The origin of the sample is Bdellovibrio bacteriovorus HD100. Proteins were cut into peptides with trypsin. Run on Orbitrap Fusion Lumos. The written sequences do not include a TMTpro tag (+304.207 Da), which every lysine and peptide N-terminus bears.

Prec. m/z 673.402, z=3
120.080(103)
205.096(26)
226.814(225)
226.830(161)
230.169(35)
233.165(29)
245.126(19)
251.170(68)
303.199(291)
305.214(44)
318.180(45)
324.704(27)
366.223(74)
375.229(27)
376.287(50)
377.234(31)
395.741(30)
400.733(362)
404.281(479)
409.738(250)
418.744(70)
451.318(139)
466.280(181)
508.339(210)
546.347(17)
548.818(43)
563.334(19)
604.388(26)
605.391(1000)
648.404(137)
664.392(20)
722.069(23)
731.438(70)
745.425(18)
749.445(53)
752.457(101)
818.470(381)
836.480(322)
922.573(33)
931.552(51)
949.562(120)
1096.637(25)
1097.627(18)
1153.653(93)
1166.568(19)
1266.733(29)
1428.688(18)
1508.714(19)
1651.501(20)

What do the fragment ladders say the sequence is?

Since the precursor at m/z 673.402 has charge 3+, its neutral mass is 2017.184 Da.

y series, C-terminal residue first, counted from water plus a proton (19.018):
y1 451.318: +432.300 = K(+304.21)
y2 508.339: +57.021 = G
y3 605.391: +97.052 = P
y4 752.457: +147.066 = F
From: last y ion; to: whole peptide (MH+); difference: 1265.73 = residues left unassigned

b-ion ladder, read starting at the N-terminus, from a single proton (1.007):
b1 404.281: +403.274 = V with the terminal +304.21
b3 648.404: +244.123 = possibly F + P, or L/I + M (order not shown)
b4 749.445: +101.041 = T
b5 836.480: +87.035 = S
b6 949.562: +113.082 = L/I
b7 1096.637: +147.075 = F
b8 1153.653: +57.016 = G
b9 1266.733: +113.080 = L/I

From these steps alone: V[244.123]TSLFGLFPGK. Leu and Ile weigh the same, so both are written L.

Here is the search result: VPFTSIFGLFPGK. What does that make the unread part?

Gap 244.123 -> PF (244.121)
Its calculated mass is 2017.190 Da, and the precursor gives 2017.184.

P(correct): 0.85
Other possibilities: VPFTSLFGLFPGK [0.10]
What each peak is (first sequence): 120.080 [imm. F], 205.096 [internal FG], 245.126 [internal PF], 303.199 [y3^2], 305.214 [cleaved tag], 318.180 [internal IFG], 376.287 [a1], 404.281 [b1], 451.318 [y1], 508.339 [y2], 605.391 [y3], 648.404 [b3], 731.438 [b4-H2O], 749.445 [b4], 752.457 [y4], 818.470 [b5-H2O], 836.480 [b5], 931.552 [b6-H2O], 949.562 [b6], 1096.637 [b7], 1153.653 [b8], 1266.733 [b9]